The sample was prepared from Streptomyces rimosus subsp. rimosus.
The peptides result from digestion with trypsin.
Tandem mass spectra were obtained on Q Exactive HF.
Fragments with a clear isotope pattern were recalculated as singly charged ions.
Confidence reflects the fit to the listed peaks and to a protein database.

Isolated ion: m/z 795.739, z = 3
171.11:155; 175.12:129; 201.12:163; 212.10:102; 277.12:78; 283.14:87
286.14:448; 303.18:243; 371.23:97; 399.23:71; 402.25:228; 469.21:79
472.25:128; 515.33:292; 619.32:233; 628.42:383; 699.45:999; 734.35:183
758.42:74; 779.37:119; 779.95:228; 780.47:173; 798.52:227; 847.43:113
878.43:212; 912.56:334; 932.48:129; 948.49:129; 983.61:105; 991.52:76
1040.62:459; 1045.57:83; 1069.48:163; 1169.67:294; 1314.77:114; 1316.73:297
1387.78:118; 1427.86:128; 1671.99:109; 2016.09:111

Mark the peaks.
175.12 [y1 +R]; 303.18 [y3 +GA]; 402.25 [y4 +V]; 515.33 [y5 +L]; 628.42 [y6 +L]; 699.45 [y7 +A]; 798.52 [y8 +V]; 912.56 [y9 +N]; 983.61 [y10 +A]; 1040.62 [y11 +G]; 1169.67 [y12 +E]; 1316.73 [y13 +F]; 1387.78 [y14 +A]; 171.11 [b2 +GI]; 286.14 [b3 +D]; 399.23 [b4 +I]; 1069.48 [b11]; 371.23 [a4]; 201.12 [internal-IS]; 212.10 [internal-PN]; 277.12 [internal-FE]; 283.14 [internal-PNA]

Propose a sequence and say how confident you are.
GIDISDDPNAAFEGANVALLVGAR
Probability correct: 99%